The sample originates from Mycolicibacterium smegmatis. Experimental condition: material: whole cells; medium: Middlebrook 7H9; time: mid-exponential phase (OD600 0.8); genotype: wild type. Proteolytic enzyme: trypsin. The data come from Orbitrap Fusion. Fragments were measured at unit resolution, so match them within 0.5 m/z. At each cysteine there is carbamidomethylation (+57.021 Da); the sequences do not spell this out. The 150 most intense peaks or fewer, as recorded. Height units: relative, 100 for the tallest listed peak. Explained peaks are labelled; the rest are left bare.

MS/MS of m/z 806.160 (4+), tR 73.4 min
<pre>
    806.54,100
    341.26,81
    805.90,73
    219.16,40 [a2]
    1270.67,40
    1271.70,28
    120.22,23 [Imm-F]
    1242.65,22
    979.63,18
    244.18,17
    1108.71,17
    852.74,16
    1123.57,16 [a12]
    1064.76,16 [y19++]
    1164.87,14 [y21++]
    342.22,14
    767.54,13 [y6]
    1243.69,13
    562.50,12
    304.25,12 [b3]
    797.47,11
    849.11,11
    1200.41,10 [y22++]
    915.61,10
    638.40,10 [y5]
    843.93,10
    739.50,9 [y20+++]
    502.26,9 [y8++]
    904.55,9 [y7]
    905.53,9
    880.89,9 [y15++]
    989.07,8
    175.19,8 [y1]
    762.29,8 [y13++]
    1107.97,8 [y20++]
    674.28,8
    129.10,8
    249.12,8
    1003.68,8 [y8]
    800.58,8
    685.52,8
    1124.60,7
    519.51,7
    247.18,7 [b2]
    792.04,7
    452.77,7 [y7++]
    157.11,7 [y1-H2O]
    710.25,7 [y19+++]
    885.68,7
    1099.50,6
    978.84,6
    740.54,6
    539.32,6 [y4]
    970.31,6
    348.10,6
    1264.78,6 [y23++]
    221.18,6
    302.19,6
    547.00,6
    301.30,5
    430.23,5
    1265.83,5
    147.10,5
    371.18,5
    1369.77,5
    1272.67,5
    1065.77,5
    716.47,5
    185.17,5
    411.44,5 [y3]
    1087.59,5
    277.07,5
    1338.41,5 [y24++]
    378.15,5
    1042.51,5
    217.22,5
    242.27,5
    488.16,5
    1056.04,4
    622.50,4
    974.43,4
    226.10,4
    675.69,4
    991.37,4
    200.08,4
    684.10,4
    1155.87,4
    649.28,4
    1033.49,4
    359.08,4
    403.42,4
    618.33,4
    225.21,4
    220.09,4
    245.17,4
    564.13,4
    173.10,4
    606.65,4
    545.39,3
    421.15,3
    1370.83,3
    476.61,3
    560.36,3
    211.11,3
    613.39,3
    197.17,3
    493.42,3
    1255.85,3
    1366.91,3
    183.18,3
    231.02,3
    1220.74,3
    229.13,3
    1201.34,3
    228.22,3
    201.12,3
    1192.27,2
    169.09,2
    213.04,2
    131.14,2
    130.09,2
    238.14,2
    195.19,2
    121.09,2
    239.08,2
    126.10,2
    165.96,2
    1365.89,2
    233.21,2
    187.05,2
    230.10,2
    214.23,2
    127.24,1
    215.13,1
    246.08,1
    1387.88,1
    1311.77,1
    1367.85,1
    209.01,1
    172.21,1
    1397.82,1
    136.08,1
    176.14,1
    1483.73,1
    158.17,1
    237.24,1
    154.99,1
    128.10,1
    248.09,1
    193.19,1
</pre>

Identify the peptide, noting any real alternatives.
1. FVGAATFEALSGNPVHTGVFTDVHEVQHVR: 0.99

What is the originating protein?
Coenzyme A biosynthesis bifunctional protein CoaBC (coaBC, A0QWT2), residues 45 to 74.

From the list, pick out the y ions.
y1, y3, y4, y5, y6, y7, y8, y13, y15, y19, y20, y21, y22, y23 and y24.

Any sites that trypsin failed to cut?
No, none.